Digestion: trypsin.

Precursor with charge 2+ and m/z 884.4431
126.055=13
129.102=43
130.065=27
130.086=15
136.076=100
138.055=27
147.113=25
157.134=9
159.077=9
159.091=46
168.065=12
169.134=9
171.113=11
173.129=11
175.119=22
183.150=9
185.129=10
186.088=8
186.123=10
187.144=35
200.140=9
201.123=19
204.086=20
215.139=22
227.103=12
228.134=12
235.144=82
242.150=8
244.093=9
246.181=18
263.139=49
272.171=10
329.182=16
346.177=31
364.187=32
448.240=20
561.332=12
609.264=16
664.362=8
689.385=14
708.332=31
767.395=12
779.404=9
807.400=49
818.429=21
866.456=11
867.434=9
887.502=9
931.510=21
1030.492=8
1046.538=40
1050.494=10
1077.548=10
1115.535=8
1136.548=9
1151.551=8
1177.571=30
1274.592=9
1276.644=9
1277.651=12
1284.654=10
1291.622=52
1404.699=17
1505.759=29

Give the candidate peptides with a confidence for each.
1. YVTLNMDLEQLSDVK: high

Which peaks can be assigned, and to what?
m/z 136.076: Y immonium
m/z 235.144: a(2)
m/z 1291.622: y(11)
m/z 263.139: b(2)
m/z 129.102: y(1)-H2O
m/z 1046.538: y(9)
m/z 187.144: internal TL-CO
m/z 364.187: b(3)
m/z 346.177: b(3)-H2O
m/z 1177.571: y(10)
m/z 1505.759: y(13)
m/z 147.113: y(1)
m/z 215.139: internal TL
m/z 818.429: y(7)
m/z 931.510: y(8)
m/z 448.240: y(4)
m/z 201.123: internal VT
m/z 246.181: y(2)
m/z 1404.699: y(12)
m/z 329.182: internal TLN
m/z 130.086: y(1)-NH3
m/z 689.385: y(6)
m/z 228.134: internal LN
m/z 173.129: internal VT-CO
m/z 200.140: internal LN-CO
m/z 1274.592: y(11)-NH3
m/z 242.150: internal QL

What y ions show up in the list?
y1, y2, y4, y6, y7, y8, y9, y10, y11, y12 and y13.